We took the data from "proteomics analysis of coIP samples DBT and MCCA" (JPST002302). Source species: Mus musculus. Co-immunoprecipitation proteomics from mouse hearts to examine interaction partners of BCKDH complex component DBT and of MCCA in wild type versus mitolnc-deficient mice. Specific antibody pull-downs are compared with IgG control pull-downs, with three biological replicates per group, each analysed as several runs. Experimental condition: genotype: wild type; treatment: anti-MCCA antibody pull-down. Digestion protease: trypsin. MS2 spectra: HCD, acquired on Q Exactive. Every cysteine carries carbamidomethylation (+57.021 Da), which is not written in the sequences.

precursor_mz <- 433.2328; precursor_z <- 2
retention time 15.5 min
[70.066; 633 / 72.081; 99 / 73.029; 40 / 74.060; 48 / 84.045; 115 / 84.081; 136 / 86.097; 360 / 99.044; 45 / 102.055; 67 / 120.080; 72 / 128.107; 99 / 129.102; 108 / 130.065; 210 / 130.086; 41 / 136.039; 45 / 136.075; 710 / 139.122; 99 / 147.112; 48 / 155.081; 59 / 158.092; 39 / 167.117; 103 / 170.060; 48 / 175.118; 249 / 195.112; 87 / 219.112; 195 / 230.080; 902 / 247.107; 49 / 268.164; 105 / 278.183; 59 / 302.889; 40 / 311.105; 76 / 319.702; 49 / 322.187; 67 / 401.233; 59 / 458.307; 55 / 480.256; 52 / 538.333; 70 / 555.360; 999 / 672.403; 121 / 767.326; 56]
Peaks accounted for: y1 +R (175.118); y4 +GLL (458.307); y5 +P (555.360); y5^2+ (278.183); b2 +YM(+15.99) (311.105); y1-NH3 (158.092); y5-NH3 (538.333); b2-CH4SO (247.107); precursor-CH4SO^2+ (401.233); PG internal (155.081); PGL internal (268.164); imm(P) (70.066); imm(L/I) (86.097); imm(Y) (136.075)
Possible peptides:
1) YM(+15.99)PGLLR, strong
Mods: oxidation on M2 | Molecular formula: C39H64N10O10S | Bond coverage: 3 of 6 | Species: Mus musculus